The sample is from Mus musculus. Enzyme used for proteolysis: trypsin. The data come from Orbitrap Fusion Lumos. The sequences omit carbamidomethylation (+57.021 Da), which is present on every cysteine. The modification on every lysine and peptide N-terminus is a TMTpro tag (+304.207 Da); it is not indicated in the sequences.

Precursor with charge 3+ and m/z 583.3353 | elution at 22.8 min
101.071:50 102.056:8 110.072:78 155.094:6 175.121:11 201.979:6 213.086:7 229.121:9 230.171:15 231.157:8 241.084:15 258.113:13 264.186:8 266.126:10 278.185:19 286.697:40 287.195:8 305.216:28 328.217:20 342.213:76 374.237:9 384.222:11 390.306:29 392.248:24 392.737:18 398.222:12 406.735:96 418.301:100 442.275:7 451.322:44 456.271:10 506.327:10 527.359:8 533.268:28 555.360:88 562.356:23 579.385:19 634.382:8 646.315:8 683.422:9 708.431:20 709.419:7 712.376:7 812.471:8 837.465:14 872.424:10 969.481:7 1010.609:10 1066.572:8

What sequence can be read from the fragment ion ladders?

The precursor ion (m/z 583.3353, charge 3+) has a neutral mass of 1746.984 Da.

y ladder as read from the C-terminus, with water plus a proton (19.018) as the base:
y1 451.322: +432.304 = K(+304.21)
y2 579.385: +128.063 = Q
y3 708.431: +129.046 = E
y4 837.465: +129.034 = E
Subtract the last y ion from the whole peptide (MH+): 910.53 = residues not identified by this step

b-ion ladder, read starting at the N-terminus, from a single proton (1.007):
b1 418.301: +417.294 = L/I with the terminal +304.21
b2 555.360: +137.059 = H
b3 683.422: +128.062 = Q
b4 812.471: +129.049 = E

Joining the ladders at b 812.471 and y 837.465: 99.06 = V

Record: peptide IHQEVEEQK, matched; mass 1746.976 Da, calculated. Telling L from I takes more than these masses.

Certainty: 99%
What each peak is: immonium Q at 101.071 | immonium E at 102.056 | immonium H at 110.072 | EV internal at 229.121 | HQ internal at 266.126 | b2++ at 278.185 | whole tag at 305.216 | b3++ at 342.213 | a1+ at 390.306 | b4-NH3++ at 398.222 | b4++ at 406.735 | b1+ at 418.301 | y1+ at 451.322 | b5++ at 456.271 | a2+ at 527.359 | b2+ at 555.360 | y2-NH3+ at 562.356 | y2+ at 579.385 | b3+ at 683.422 | y3+ at 708.431 | b4+ at 812.471 | y4+ at 837.465